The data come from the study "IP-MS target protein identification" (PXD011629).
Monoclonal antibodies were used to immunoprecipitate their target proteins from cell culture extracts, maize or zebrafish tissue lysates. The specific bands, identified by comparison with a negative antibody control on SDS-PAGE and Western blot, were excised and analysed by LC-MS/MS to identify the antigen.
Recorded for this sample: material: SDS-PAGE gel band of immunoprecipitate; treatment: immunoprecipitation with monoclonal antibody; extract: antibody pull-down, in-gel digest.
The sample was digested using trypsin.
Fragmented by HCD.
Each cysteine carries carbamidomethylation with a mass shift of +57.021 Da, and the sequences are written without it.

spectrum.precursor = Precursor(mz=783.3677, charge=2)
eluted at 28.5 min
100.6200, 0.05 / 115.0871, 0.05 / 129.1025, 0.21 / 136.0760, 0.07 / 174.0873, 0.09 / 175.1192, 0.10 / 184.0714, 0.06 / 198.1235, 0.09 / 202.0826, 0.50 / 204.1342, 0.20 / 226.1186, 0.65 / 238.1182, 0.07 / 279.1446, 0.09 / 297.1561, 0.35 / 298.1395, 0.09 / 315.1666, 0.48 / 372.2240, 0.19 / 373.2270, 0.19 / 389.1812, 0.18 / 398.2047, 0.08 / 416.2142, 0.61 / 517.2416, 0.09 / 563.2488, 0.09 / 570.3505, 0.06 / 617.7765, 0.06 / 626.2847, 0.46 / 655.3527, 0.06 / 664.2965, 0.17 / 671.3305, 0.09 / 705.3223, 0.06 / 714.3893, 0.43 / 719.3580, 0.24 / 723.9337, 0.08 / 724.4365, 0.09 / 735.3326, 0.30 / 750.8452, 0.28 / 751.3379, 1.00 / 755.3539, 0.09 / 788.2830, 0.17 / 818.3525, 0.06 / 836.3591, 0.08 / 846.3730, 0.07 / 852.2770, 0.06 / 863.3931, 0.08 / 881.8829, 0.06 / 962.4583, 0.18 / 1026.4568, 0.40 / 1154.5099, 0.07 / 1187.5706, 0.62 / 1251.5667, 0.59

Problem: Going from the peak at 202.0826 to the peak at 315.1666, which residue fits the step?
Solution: The gap equals 113.0840 and corresponds to leucine or isoleucine (L/I), which has a residue mass of 113.0841.

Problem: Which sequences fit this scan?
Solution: NSLPQYQATM(+15.99)PDGK
Match confidence: 99%

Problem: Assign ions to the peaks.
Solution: 129.1025 is y_1-H2O | 136.0760 is imm Y | 174.0873 is a_2 | 184.0714 is b_2-H2O | 198.1235 is int(PQ-CO) | 202.0826 is b_2 | 204.1342 is y_2 | 226.1186 is int(PQ) | 297.1561 is b_3-H2O | 298.1395 is b_3-NH3 | 315.1666 is b_3 | 389.1812 is int(PQY) | 398.2047 is y_4-H2O | 416.2142 is y_4 | 517.2416 is int(PQYQ) | 563.2488 is y_5 | 617.7765 is y_11-NH3(2+) | 626.2847 is y_11(2+) | 664.2965 is y_6 | 671.3305 is y_7-CH4SO | 735.3326 is y_7 | 846.3730 is y_8-NH3 | 863.3931 is y_8 | 962.4583 is y_9-CH4SO | 1026.4568 is y_9 | 1154.5099 is y_10 | 1187.5706 is y_11-CH4SO | 1251.5667 is y_11

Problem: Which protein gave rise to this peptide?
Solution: Zinc finger MYM-type protein 2 (ZMYM2, Q9UBW7, Homo sapiens), residues 590 to 603.

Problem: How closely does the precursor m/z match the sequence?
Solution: theoretical_mz=783.3669; error=+1.1 ppm.